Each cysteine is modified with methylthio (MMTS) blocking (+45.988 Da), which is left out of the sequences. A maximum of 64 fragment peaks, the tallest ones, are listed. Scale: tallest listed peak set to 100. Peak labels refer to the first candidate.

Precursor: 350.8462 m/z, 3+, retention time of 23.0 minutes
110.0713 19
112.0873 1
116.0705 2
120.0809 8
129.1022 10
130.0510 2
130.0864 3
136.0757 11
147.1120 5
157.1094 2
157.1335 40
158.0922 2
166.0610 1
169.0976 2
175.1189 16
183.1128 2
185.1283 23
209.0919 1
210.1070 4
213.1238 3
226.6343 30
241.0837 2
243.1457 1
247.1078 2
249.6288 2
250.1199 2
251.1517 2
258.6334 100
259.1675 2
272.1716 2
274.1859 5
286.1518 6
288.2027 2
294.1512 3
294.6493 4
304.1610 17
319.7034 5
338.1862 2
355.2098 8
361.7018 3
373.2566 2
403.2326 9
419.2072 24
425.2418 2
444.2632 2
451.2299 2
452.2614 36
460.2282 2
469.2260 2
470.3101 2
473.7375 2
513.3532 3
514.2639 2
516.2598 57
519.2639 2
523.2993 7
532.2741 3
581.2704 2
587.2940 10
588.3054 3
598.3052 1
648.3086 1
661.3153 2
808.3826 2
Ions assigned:
m/z 175.1189: y1 +R
m/z 304.1610: y2 +E
m/z 403.2326: y3 +V
m/z 532.2741: y4 +E
m/z 661.3153: y5 +E
m/z 808.3826: y6 +F
m/z 243.1457: b2 +NK
m/z 519.2639: b4 +FE
m/z 648.3086: b5 +E
m/z 157.1094: y1-H2O
m/z 158.0922: y1-NH3
m/z 286.1518: y2-H2O
m/z 514.2639: y4-H2O
m/z 460.2282: y7-NH3 2+
m/z 112.0873: immonium R-NH3
m/z 120.0809: immonium F
ID: NKFEEVER
Chance of being right: 90%
Molecular formula: C45H71N13O16 | Theoretical neutral mass: 1049.5142 Da | Backbone bonds with an ion: 6 of 7 | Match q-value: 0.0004 | Source protein: Glucosidase 2 subunit beta (Prkcsh, F7EM53) | Protein positions: 372-379 | Protein's organism: Rattus norvegicus | Measured neutral mass: 1049.517 Da

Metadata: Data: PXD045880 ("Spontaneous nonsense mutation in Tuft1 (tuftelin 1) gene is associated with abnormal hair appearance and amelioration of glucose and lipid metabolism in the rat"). Origin (species): Rattus norvegicus. Sample conditions: strain: BXH6 recombinant inbred; material: liver; genotype: Tuft1 nonsense mutant. The digest was prepared with trypsin. Fragment spectra were generated by HCD and measured on Orbitrap Exploris 480.